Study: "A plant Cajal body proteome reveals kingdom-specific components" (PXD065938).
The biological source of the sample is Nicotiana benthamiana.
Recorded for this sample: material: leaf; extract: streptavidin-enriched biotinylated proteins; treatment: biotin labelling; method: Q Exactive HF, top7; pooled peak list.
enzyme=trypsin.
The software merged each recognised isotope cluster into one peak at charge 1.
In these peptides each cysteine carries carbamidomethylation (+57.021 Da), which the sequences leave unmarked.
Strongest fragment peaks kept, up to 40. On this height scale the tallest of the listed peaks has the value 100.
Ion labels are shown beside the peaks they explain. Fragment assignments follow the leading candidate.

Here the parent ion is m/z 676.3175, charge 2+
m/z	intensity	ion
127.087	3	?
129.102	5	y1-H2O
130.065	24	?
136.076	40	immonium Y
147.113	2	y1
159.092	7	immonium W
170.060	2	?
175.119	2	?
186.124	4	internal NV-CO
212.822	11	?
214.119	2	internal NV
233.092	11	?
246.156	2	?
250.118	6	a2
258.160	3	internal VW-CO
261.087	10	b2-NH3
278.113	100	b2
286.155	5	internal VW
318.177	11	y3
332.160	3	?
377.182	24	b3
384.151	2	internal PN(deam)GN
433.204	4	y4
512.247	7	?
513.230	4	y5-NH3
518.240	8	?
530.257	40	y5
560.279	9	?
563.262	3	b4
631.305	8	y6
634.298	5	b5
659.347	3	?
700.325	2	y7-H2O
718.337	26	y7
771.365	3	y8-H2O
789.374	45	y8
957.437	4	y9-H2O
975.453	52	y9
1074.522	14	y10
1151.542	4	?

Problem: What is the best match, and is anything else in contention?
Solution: YNVWASTPN(deam)GNK [very likely, 95%]